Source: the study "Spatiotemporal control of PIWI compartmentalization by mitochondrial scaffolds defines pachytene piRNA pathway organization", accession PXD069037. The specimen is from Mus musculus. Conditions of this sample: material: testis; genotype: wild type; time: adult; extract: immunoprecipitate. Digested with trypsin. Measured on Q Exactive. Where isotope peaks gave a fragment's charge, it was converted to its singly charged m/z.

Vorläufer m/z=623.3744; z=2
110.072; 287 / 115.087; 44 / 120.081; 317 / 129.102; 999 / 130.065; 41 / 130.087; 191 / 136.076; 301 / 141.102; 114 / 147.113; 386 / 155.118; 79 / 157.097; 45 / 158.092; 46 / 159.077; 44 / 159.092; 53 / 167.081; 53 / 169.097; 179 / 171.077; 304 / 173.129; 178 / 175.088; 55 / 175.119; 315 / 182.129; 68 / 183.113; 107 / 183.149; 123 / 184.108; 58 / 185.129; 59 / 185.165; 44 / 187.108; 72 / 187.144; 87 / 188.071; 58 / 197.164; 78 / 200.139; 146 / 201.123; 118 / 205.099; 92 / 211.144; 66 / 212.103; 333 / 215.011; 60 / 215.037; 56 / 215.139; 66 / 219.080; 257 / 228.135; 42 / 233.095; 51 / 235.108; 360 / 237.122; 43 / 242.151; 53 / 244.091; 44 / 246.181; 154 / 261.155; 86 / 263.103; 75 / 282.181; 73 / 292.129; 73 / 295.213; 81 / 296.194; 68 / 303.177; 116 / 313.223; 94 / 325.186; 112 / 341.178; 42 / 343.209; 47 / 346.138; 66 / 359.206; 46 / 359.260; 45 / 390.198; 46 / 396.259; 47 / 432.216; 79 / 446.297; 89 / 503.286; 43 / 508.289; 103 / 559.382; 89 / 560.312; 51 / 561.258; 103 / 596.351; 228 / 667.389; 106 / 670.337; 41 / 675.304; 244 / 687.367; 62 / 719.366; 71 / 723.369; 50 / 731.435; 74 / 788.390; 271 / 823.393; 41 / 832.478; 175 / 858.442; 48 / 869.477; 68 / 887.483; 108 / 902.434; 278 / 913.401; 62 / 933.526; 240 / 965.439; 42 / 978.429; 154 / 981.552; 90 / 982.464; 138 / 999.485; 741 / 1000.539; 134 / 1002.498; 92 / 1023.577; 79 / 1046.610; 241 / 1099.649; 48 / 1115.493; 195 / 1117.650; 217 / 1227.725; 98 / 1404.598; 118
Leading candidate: KALTTGDISLVK, firm, 99%
Modifications: none | Formula: C55H100N14O18 | Matched intensity: 29% | Cleavages seen: 10 of 11 | Protein match: Ankyrin repeat, SAM and basic leucine zipper domain-containing protein 1 (Asz1, Q8VD46) | Location: 52-63 | Protein's organism: Mus musculus | Observed mass: 1244.734 Da
Interpreted peaks: y1-H2O 129.102 | y1 147.113 | y10 1046.610 | y9 933.526 | y11 1117.650 | y1-NH3 130.087 | y8 832.478 | y2 246.181 | b2 200.139 | b9 887.483 | b2-NH3 183.113 | b3 313.223 | y4 446.297 | y5 559.382 | b3-H2O 295.213 | y7 731.435 | b9-H2O 869.477 | b3-NH3 296.194 | b2-H2O 182.129 | b7 687.367 | b4-H2O 396.259 | b7-NH3 670.337